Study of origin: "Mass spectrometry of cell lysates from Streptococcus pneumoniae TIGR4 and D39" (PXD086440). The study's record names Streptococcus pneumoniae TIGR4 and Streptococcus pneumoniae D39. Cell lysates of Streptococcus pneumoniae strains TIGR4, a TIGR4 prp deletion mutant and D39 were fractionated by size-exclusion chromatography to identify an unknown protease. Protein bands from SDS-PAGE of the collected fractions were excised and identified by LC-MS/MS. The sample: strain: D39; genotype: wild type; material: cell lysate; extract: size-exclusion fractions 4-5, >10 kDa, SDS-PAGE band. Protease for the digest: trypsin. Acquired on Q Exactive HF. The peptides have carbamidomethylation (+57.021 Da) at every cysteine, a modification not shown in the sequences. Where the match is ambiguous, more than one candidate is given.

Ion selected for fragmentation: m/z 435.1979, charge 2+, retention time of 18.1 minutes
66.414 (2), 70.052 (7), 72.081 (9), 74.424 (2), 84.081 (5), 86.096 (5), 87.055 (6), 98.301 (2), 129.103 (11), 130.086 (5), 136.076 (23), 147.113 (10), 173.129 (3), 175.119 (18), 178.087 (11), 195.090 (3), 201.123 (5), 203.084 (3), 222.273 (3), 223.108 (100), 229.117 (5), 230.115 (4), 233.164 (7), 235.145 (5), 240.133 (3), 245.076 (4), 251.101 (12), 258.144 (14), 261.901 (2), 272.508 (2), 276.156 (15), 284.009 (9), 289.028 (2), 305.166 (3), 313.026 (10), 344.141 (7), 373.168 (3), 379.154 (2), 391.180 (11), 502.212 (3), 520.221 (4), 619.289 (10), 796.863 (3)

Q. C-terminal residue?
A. Lysine, K.

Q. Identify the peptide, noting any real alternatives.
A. SYVEDEK
Assignment confidence: 99%

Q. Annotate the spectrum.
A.
mz,ion
223.108,a2
136.076,imm Y
276.156,y2
258.144,y2-H2O
251.101,b2
129.103,y1-H2O
391.180,y3
147.113,y1
619.289,y5
72.081,imm V
344.141,internal VED
130.086,y1-NH3
229.117,internal VE
201.123,internal VE-CO
84.081,imm K-NH3
520.221,y4
245.076,internal ED
502.212,y4-H2O
373.168,y3-H2O

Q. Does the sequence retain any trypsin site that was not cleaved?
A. No site was missed.

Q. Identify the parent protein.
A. DNA-directed RNA polymerase subunit alpha (rpoA, Q04ML1, Streptococcus pneumoniae), residues 87 to 93.

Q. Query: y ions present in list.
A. y1, y2, y3, y4 and y5.

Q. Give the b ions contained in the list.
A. b2.